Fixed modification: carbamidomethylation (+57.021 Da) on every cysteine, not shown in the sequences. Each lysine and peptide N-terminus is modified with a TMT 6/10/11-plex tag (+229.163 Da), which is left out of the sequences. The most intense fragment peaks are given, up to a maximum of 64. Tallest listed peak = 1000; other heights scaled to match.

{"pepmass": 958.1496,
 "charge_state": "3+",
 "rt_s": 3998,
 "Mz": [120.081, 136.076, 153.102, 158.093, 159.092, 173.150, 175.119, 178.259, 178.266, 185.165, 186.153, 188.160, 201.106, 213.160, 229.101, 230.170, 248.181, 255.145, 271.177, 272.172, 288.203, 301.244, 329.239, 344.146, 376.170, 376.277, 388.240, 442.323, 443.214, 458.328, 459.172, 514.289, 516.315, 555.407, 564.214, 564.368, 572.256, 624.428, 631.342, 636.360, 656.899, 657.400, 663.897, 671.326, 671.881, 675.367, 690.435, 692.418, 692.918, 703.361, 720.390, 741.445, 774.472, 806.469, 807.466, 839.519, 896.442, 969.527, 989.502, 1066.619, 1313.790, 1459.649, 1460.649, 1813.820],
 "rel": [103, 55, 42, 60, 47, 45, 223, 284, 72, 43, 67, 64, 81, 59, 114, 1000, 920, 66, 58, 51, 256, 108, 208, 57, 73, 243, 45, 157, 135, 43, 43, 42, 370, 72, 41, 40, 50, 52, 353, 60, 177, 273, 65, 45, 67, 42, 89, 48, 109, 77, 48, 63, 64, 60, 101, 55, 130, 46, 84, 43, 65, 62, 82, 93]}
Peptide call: GTWEKPGGAAPMGYDFWYQPR
How sure: good
Mods: only the fixed ones
Chemical formula: C129[13C]8H192N30[15N]2O34S
Error: +2.1 ppm
Explained intensity: 28%
Bonds covered: 8 of 20
Neutral mass: 2871.427 Da
Ion assignments:
ion	m/z
imm(F)	120.081
imm(Y)	136.076
y1-NH3+	158.093
imm(W)	159.092
y1+	175.119
intact tag	230.170
y2-NH3+	255.145
y2+	272.172
b2+	388.240
b8++	636.360
b9++	671.881
a4+	675.367
b4+	703.361
y6+	896.442
y11+	1459.649
y11+ isotope	1460.649

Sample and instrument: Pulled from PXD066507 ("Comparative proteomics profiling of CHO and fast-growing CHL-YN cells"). Species of origin: Cricetulus griseus. Experimental condition: tmt channels: CHO-K1-IgG cells, CHL-YN-IgG cells, lung tissue (triplicates); fraction: 24. For digestion, trypsin was used. Recorded with HCD fragmentation (instrument: Orbitrap Fusion Lumos).